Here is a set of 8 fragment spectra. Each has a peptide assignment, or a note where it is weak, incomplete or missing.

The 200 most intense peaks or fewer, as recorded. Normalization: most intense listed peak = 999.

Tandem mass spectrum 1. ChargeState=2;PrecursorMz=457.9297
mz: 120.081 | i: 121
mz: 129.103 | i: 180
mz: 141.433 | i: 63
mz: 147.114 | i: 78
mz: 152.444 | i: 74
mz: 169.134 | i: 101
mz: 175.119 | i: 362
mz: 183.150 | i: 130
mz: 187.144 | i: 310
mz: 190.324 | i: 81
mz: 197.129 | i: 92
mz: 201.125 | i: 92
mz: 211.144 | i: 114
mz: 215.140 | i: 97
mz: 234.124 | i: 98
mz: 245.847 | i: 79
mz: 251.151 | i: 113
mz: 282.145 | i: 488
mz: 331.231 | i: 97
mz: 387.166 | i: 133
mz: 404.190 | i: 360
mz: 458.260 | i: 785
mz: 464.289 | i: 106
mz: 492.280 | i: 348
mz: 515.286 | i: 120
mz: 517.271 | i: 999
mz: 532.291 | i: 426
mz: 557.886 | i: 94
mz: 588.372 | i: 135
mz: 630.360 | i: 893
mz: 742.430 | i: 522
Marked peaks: nothing assigned
Best match: none found
Measured neutral mass: 913.845 Da

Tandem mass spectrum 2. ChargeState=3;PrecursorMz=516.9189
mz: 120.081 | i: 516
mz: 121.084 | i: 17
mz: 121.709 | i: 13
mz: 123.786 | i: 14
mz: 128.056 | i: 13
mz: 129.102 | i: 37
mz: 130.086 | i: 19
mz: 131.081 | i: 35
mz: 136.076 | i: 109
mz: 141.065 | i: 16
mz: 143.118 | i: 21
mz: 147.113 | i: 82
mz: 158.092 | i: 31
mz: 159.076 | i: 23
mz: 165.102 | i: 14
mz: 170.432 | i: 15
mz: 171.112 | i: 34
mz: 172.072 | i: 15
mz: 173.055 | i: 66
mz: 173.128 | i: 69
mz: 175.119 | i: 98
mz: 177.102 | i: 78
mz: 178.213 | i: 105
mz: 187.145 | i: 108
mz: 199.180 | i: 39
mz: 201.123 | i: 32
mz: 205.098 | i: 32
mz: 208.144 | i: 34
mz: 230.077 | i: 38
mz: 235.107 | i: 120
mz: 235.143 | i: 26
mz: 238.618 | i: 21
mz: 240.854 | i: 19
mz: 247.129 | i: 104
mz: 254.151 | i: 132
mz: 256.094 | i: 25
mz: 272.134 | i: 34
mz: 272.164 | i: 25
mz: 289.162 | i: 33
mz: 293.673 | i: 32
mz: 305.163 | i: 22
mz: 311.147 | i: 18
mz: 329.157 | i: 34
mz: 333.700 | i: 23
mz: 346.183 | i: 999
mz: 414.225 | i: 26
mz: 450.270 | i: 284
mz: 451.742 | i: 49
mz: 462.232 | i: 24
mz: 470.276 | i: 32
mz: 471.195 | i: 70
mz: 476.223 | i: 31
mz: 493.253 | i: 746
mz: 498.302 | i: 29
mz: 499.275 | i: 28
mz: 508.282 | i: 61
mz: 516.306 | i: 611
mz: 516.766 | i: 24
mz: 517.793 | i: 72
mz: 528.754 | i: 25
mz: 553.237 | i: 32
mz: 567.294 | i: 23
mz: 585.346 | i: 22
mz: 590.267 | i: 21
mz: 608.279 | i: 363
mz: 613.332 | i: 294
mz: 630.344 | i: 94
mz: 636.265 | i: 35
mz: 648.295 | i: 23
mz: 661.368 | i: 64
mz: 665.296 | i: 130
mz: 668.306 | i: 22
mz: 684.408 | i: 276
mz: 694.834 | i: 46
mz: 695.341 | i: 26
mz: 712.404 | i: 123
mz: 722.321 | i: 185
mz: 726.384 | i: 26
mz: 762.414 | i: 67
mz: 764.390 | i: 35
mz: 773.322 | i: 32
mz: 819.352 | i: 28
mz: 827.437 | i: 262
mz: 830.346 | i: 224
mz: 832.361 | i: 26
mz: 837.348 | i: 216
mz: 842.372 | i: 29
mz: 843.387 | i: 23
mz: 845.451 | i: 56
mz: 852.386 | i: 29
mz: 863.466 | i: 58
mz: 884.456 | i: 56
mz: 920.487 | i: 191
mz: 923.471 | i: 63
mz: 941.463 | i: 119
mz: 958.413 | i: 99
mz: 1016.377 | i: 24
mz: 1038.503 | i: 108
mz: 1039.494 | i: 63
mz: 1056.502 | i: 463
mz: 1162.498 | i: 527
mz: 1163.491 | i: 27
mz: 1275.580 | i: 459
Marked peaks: nothing assigned
Best match: no reliable match
Measured neutral mass: 1547.735 Da

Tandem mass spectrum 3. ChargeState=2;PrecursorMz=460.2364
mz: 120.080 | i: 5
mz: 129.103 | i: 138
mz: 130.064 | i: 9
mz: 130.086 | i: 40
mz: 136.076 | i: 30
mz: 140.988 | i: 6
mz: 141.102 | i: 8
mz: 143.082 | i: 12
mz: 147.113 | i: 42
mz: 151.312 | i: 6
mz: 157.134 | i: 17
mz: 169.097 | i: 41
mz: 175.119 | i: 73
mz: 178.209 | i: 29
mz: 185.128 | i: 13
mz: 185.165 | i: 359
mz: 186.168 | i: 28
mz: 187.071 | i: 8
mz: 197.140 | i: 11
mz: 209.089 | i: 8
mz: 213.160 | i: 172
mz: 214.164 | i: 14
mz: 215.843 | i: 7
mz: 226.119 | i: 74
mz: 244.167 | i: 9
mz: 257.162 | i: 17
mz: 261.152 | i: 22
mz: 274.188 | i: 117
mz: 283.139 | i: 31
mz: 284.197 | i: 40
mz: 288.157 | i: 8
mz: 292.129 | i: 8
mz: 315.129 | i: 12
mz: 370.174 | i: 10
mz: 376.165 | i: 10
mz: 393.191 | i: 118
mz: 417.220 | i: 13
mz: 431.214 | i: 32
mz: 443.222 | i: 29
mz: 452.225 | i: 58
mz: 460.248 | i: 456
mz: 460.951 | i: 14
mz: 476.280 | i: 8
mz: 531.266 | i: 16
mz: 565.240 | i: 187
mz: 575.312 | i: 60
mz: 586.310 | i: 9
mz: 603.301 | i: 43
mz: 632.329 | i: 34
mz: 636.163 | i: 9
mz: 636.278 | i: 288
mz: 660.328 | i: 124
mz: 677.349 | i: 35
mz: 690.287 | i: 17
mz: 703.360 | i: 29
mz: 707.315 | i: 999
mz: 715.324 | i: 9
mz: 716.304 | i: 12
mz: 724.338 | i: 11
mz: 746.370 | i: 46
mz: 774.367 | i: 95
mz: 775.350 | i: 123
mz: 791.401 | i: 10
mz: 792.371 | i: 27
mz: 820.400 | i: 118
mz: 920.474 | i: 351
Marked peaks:
175.119,y1
393.191,y3
565.240,y5
636.278,y6
707.315,y7
820.400,y8
213.160,b2
284.197,b3
376.165,y3-NH3
690.287,y7-NH3
185.165,a2
143.082,int(AA)
157.134,int(LA-CO)
185.128,int(LA)
315.129,int(AAGD)
186.168,a2 isotope
214.164,b2 isotope
Best match: VLAAGDMSR
How sure: strong
Calculated monoisotopic mass: 918.4593 Da
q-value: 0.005
Measured neutral mass: 918.458 Da

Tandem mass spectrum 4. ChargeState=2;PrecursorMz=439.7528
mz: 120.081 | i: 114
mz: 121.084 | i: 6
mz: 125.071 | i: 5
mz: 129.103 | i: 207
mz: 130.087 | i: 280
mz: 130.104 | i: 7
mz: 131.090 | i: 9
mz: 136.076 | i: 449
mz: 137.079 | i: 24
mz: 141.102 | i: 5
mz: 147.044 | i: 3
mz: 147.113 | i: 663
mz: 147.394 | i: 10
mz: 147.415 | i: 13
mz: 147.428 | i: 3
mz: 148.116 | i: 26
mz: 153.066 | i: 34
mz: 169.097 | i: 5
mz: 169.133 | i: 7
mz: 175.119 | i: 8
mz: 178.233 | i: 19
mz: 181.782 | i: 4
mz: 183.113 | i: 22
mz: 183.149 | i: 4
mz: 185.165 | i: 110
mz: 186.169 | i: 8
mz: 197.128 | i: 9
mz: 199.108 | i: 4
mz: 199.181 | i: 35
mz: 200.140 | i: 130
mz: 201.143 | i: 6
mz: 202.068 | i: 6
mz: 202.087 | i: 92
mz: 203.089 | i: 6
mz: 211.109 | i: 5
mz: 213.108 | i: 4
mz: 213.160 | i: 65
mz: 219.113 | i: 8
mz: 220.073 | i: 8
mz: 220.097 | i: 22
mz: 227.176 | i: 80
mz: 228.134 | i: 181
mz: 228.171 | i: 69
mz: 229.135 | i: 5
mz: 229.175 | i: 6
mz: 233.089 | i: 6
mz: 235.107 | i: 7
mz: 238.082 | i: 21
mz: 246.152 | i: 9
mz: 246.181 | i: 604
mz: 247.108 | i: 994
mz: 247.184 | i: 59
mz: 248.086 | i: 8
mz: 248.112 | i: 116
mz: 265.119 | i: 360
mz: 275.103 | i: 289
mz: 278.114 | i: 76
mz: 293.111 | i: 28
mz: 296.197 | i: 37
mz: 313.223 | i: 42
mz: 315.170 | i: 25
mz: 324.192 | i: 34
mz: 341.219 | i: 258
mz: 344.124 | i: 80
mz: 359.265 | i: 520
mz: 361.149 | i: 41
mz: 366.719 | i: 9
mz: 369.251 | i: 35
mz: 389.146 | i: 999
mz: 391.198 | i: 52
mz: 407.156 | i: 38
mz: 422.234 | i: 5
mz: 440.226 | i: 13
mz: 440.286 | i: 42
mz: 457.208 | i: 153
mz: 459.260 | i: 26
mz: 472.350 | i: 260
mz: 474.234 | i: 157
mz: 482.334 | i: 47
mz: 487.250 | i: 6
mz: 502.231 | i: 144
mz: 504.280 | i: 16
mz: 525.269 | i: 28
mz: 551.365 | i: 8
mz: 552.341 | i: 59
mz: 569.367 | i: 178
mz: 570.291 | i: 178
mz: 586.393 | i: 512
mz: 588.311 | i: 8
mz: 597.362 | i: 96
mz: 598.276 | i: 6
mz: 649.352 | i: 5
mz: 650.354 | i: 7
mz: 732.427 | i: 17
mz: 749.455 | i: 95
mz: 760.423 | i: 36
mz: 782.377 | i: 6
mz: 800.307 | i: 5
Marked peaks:
147.113,y1
246.181,y2
359.265,y3
472.350,y4
586.393,y5
749.455,y6
293.111,b2
407.156,b3
129.103,y1-H2O
130.087,y1-NH3
228.171,y2-H2O
569.367,y5-NH3
732.427,y6-NH3
366.719,y6-NH3^2
275.103,b2-H2O
389.146,b3-H2O
502.231,b4-H2O
265.119,a2
185.165,int(LV-CO)
199.181,int(LL-CO)
200.140,int(NL-CO)
213.160,int(LV)
227.176,int(LL)
228.134,int(NL)
278.114,int(YN)
341.219,int(NLL)
391.198,int(YNL)
440.286,int(NLLV)
504.280,int(YNLL)
136.076,imm(Y)
130.104,y1-H2O isotope
131.090,y1-NH3 isotope
137.079,imm(Y) isotope
186.169,int(LV-CO) isotope
201.143,int(NL-CO) isotope
229.135,int(NL) isotope
229.175,y2-H2O isotope
247.184,y2 isotope
Best match: EYNLLVK
How sure: very strong
Calculated monoisotopic mass: 877.4909 Da
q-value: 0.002
Measured neutral mass: 877.491 Da

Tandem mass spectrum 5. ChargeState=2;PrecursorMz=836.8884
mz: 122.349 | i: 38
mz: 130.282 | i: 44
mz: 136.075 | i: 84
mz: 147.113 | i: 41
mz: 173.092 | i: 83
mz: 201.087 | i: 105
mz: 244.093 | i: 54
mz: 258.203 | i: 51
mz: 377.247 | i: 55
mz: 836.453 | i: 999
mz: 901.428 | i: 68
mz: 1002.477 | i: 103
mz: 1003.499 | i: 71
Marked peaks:
147.113,y1
901.428,y7
1002.477,y8
201.087,b2
173.092,a2
244.093,int(EN)
136.075,imm(Y)
Best match: AENENLTYELEGYK
How sure: strong
Calculated monoisotopic mass: 1671.7628 Da
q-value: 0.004
Measured neutral mass: 1671.762 Da

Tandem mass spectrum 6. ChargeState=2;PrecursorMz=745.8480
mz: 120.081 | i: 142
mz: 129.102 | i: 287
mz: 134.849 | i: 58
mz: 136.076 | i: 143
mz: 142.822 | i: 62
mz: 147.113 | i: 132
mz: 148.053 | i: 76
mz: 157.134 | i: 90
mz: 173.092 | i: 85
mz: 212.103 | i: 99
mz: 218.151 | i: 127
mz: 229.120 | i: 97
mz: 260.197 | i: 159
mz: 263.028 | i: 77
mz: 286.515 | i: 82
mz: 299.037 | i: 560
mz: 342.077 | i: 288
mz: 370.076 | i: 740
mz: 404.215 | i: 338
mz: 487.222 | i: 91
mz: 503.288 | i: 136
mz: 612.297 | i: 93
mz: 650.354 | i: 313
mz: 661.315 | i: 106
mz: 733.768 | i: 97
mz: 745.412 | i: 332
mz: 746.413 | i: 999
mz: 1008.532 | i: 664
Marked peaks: nothing assigned
Best match: unassigned
Measured neutral mass: 1489.681 Da

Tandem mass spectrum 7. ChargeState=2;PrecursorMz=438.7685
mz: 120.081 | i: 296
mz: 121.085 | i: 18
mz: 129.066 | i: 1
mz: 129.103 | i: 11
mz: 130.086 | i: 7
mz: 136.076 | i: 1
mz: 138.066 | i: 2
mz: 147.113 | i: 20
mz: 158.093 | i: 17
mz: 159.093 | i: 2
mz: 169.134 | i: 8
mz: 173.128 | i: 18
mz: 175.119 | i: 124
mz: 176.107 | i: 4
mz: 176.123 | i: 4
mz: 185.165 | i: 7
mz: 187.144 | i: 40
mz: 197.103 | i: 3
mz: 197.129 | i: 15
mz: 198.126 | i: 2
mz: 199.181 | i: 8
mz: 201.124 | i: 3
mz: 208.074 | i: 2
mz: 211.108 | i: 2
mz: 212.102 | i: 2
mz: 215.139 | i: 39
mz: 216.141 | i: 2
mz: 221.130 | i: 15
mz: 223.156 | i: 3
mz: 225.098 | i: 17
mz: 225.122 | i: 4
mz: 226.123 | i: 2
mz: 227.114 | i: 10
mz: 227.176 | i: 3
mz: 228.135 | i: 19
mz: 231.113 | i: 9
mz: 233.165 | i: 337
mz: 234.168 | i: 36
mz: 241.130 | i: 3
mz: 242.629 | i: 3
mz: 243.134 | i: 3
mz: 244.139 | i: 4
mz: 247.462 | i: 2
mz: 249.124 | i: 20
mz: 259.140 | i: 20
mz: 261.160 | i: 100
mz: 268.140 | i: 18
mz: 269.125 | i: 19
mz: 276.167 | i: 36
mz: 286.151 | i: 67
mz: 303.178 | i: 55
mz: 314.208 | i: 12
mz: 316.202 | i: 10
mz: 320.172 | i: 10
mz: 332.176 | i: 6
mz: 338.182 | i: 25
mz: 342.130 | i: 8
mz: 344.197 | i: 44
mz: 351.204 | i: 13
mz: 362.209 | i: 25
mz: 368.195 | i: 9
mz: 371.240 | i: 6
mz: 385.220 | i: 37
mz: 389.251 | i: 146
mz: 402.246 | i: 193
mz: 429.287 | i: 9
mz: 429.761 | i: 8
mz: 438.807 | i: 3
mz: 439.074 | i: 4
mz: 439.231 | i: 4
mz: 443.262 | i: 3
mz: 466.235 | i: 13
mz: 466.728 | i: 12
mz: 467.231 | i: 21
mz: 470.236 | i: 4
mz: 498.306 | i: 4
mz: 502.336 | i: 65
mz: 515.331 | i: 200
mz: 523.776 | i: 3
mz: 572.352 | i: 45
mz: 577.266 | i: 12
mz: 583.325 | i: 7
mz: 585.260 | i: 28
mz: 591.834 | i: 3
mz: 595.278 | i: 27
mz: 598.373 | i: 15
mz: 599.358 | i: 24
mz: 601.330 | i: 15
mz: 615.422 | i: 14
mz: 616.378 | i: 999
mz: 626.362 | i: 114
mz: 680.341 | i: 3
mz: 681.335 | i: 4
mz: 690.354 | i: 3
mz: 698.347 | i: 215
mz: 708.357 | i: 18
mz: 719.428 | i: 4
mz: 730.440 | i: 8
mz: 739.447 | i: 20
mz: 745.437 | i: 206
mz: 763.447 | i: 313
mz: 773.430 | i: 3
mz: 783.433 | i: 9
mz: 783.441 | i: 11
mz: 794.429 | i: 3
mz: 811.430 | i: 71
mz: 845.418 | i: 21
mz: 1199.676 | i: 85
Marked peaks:
175.119,y1
303.178,y2
402.246,y3
515.331,y4
616.378,y5
763.447,y6
261.160,b2
362.209,b3
158.093,y1-NH3
286.151,y2-NH3
385.220,y3-NH3
498.306,y4-NH3
598.373,y5-H2O
599.358,y5-NH3
745.437,y6-H2O
344.197,b3-H2O
233.165,a2
429.761,parent-H2O^2
187.144,int(TL-CO)
197.129,int(TL-H2O)
215.139,int(TL)
221.130,int(FT-CO)
228.135,int(VQ)
231.113,int(FT-H2O)
249.124,int(FT)
314.208,int(TLV)
120.081,imm(F)
121.085,imm(F) isotope
176.123,y1 isotope
216.141,int(TL) isotope
234.168,a2 isotope
Best match: LFTLVQR
How sure: strong
Calculated monoisotopic mass: 875.5229 Da
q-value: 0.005
Measured neutral mass: 875.522 Da

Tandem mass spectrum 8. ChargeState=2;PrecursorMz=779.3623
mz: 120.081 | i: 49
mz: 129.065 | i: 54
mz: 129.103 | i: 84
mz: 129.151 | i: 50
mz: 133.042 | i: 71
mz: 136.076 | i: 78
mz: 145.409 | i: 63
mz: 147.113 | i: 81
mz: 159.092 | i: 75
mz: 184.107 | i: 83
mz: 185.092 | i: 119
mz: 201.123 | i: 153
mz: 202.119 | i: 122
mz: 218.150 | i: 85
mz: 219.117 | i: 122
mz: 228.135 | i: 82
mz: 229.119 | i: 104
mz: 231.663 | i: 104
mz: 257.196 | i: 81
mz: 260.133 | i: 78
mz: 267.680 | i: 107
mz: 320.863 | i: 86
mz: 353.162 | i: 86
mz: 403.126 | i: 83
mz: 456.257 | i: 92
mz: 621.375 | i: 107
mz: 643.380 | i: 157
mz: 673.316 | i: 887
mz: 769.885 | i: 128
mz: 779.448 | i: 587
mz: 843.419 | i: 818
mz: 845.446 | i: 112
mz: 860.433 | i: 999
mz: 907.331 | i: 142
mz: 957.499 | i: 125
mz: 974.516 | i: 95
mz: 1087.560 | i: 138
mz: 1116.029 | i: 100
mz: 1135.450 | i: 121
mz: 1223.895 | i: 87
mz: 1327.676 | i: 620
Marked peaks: nothing assigned
Best match: no peptide assigned
Measured neutral mass: 1556.710 Da

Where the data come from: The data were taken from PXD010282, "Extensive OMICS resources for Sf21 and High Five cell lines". The study's record names Spodoptera frugiperda and Trichoplusia ni. Protease used: trypsin. Fragment peaks have been charge-reduced to 1+ wherever their charge could be determined.